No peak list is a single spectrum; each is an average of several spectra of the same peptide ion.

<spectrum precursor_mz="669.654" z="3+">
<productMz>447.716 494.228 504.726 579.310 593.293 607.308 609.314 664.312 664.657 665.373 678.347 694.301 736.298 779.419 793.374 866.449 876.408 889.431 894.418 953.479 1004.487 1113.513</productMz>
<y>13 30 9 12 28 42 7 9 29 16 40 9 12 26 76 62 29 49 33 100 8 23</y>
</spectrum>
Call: LHQDLADTC[+57.0215]SSNEYLLK (0.99)
Modifications: carbamidomethylation on C9
Formula: C85H135N23O31S
Theoretical neutral mass: 2005.9415 Da
Bond coverage: 10 of 16
Fragment annotation:
665.373	y5
779.419	y6 +N
866.449	y7 +S
953.479	y8 +S
1113.513	y9 +C[+57.0215]
494.228	b4
607.308	b5 +L
678.347	b6 +A
793.374	b7 +D
894.418	b8 +T
447.716	b8 2+
736.298	b13 2+
876.408	b8-H2O
579.310	a5

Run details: Organism: Zea mays. The spectra were recorded with CID fragmentation.